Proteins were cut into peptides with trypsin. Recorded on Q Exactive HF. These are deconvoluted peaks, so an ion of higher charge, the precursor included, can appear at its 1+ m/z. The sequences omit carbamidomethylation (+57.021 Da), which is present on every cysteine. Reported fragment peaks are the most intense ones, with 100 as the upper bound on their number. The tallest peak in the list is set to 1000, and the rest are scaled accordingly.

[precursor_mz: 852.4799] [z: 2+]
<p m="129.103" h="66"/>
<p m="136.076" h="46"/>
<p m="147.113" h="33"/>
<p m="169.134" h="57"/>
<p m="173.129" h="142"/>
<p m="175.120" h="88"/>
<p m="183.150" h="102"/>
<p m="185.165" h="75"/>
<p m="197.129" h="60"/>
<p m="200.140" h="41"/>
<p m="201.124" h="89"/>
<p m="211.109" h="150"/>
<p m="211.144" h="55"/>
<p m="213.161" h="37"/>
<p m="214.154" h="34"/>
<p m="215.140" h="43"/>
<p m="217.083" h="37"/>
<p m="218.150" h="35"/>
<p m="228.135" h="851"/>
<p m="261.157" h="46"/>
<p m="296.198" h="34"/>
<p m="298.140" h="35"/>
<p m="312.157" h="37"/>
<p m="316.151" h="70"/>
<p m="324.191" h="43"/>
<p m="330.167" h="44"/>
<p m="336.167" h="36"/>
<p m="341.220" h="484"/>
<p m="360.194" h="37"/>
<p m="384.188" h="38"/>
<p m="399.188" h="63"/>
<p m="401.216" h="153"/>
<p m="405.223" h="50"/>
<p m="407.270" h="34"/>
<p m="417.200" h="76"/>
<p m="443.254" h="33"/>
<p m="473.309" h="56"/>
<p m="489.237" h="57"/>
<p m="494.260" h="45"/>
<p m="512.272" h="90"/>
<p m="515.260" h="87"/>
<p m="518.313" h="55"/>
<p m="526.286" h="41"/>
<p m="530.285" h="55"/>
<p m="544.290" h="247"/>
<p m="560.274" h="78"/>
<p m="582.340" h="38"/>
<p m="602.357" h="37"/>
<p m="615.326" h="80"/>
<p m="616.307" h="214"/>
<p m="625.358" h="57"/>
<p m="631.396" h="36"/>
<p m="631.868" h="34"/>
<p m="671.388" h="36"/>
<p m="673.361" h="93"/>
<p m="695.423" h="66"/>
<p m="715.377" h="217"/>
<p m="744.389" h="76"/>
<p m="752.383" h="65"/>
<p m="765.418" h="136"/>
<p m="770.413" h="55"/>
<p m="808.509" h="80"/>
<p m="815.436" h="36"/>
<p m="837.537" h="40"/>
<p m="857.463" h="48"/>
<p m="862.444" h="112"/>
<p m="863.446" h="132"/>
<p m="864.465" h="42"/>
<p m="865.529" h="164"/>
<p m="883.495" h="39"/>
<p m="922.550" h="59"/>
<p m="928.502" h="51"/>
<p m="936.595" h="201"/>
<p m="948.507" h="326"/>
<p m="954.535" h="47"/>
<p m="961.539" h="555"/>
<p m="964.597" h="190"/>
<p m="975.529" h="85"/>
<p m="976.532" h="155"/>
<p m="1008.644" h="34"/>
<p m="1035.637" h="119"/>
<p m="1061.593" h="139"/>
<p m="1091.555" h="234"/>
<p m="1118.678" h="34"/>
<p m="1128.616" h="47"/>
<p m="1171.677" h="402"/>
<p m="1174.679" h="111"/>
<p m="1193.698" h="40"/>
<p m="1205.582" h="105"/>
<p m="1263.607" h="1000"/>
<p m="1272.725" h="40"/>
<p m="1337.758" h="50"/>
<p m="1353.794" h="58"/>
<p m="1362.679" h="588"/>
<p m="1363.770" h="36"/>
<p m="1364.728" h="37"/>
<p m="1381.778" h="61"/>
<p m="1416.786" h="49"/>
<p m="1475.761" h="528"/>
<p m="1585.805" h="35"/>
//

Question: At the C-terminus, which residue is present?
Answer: Residue: lysine (K).

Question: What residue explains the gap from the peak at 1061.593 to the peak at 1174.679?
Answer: The step is 113.086; leucine or isoleucine (L/I) has residue mass 113.084 and matches it.

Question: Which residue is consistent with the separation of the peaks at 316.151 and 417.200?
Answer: The gap is 101.049, which matches threonine (T), residue mass 101.048.

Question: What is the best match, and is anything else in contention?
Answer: TVDTLLLPVHAPWNK
Match confidence: very high, 99%
Competing matches: none

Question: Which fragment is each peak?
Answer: 948.507 [y8] | 544.290 [y4] | 173.129 [a2] | 1061.593 [y9] | 1174.679 [y10] | 512.272 [b5-18] | 201.124 [b2] | 615.326 [y5] | 417.200 [b4] | 316.151 [b3] | 129.103 [y1-18] | 752.383 [y6] | 399.188 [b4-18] | 625.358 [b6-18] | 530.285 [b5] | 261.157 [y2] | 298.140 [b3-18] | 147.113 [y1]

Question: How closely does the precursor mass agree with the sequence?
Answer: theoretical_mz=852.4776; error=+2.7 ppm.

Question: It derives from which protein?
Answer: Metal-dependent hydrolase (SRIMR7_07565, A0ABY3YX94), residues 150 to 164.

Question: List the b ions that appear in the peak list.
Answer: b2, b3, b4 and b5.